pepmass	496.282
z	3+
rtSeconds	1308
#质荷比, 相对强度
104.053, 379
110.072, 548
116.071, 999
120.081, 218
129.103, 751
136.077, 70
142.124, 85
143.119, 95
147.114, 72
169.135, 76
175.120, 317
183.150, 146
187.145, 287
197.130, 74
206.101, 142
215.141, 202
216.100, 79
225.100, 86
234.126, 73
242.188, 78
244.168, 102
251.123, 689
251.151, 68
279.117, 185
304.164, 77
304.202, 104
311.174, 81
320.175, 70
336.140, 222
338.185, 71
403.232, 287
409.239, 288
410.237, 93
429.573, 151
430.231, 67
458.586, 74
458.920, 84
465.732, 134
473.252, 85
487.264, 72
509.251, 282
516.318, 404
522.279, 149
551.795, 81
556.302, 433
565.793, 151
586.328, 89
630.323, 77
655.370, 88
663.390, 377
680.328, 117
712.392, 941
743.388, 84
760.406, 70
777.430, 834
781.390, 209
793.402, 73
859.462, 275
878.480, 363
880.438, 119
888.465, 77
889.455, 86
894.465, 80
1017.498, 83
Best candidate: LSHYLEHHLIKP
Conf.: 99%
Modifications: none; Molecular formula: C70H107N19O17; Cleavages seen: 8 of 11; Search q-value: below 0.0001; Organism: Acididesulfobacillus acetoxydans; Residues whose order the peaks leave open: Y4-H7
Peaks accounted for: 110.072 [immonium H] | 116.071 [y1] | 136.077 [immonium Y] | 244.168 [y2] | 304.202 [y5²⁺] | 320.175 [b3-H2O] | 338.185 [b3] | 429.573 [y10³⁺] | 458.586 [y11³⁺] | 458.920 [y11³⁺ iso1] | 509.251 [b8²⁺] | 565.793 [b9²⁺] | 880.438 [b7] | 1017.498 [b8]
Probably co-isolated: MFGVFPHR (2+, m/z 495.76): 175.120 [y1] | 279.117 [b2] | 336.140 [b3] | 556.302 [y4] | 655.370 [y5] | 712.392 [y6] | 859.462 [y7]

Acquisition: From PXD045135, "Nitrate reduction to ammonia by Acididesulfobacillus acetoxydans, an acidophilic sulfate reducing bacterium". In terms of species, the sample is from Acididesulfobacillus acetoxydans. Recorded for this sample: strain: DSM 29876; material: cells; medium: anoxic basal medium with glycerol and yeast extract; time: mid-exponential phase; treatment: nitrate as electron acceptor (20 mM nitrate). Digestion enzyme: trypsin. Data were collected with HCD fragmentation on Orbitrap Exploris 480.